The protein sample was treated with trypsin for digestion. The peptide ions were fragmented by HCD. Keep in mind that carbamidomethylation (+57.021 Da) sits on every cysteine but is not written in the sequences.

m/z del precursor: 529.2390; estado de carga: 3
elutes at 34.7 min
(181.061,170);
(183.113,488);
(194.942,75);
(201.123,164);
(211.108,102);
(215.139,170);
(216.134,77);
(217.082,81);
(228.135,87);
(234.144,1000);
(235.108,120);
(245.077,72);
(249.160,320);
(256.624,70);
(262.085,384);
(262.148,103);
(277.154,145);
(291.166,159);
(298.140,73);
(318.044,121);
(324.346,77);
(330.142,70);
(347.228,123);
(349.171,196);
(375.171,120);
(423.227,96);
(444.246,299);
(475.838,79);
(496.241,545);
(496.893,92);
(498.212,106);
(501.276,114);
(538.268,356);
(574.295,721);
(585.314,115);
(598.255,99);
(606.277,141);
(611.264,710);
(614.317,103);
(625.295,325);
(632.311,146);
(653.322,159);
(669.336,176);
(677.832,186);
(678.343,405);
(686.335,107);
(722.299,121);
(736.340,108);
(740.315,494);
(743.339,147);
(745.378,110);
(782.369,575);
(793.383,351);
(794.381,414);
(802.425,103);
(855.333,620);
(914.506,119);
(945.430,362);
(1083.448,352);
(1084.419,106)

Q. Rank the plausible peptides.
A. NM(+15.99)IKEVDEDFDSK
Confidence: 0.99
Alternative assignments: n/a

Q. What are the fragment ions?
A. 234.144 y2; 611.264 y5; 855.333 y7; 496.241 y4; 740.315 y6; 262.085 b2; 1083.448 y9; 349.171 y3; 632.311 b5; 606.277 y10^2+; 722.299 y6-H2O; 375.171 b3; 736.340 y12^2+; 216.134 y2-H2O

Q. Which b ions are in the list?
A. b2, b3 and b5.

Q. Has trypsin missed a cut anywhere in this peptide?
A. Count: 1. Location: after K4.

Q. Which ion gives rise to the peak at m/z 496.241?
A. The annotation at m/z 496.241 is y4, which stands for the last 4 residues (FDSK), charge 1+.

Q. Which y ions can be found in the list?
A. y2, y3, y4, y5, y6, y7, y9, y10 and y12.